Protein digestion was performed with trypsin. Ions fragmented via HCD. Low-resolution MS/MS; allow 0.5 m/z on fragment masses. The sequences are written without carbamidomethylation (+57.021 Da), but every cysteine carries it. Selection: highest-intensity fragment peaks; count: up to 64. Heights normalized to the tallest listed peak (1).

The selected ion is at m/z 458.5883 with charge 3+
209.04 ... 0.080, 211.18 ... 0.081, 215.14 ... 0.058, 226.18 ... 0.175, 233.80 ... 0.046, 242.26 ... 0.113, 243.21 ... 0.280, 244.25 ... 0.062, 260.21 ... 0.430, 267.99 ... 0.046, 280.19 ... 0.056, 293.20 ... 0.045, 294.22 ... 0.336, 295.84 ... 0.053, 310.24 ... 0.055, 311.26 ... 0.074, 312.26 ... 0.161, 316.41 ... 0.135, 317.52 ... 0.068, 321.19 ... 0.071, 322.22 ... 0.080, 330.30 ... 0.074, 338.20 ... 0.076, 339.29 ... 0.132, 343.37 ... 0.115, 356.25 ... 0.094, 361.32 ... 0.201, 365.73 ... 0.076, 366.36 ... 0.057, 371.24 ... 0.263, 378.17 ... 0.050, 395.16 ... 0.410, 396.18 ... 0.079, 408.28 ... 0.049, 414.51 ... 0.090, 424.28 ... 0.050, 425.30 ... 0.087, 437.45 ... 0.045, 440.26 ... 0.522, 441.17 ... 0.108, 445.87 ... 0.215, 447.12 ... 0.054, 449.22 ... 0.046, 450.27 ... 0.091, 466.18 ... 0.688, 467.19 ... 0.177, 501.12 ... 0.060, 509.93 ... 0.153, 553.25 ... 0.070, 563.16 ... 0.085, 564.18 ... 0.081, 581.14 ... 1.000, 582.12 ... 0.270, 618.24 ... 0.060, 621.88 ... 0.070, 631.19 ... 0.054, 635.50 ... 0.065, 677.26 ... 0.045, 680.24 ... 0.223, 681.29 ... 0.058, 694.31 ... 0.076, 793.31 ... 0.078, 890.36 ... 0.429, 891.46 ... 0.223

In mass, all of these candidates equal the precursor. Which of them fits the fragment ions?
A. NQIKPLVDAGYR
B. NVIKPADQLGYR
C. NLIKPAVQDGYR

A
A count of matched b and y ions gives 14 for A, 4 for B and 3 for C.

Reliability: 0.99
Ion assignments: 215.14 a2, 356.25 b3, 395.16 y3, 396.18 y3 M+1, 445.87 y8 2+ or b8-H2O 2+, 466.18 y4, 509.93 y9 2+ or b10-H2O 2+, 553.25 a5, 563.16 y5-H2O, 581.14 y5, 582.12 y5 M+1, 680.24 y6, 681.29 y6 M+1, 694.31 b6, 793.31 y7, 890.36 y8, 891.46 y8 M+1